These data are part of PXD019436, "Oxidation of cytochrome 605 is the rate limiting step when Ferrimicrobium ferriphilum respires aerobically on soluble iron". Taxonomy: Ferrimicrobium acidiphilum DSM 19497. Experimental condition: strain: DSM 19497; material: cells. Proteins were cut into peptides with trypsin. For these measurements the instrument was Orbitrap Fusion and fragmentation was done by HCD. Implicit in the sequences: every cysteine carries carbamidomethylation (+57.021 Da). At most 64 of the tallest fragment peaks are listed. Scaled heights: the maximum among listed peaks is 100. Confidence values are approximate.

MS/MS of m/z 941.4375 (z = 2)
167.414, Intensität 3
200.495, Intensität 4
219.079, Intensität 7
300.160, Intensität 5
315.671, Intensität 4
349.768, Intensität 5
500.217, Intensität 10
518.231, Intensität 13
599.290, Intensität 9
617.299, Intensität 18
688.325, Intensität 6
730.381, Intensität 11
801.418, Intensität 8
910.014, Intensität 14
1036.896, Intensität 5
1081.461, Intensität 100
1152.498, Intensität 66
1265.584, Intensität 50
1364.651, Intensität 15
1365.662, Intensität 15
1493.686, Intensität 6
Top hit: SMVAEVIAPFADEW(diox)ER - 35% / anything else - 65%
Neutral mass: 1880.860 Da
Matched peaks:
- y8, 1081.461
- y9, 1152.498
- y10, 1265.584
- y11, 1364.651
- y12, 1493.686
- b2, 219.079
- b5, 518.231
- b6, 617.299
- b7, 730.381
- b8, 801.418
- b5-H2O, 500.217
- b6-H2O, 599.290
- y11 13C, 1365.662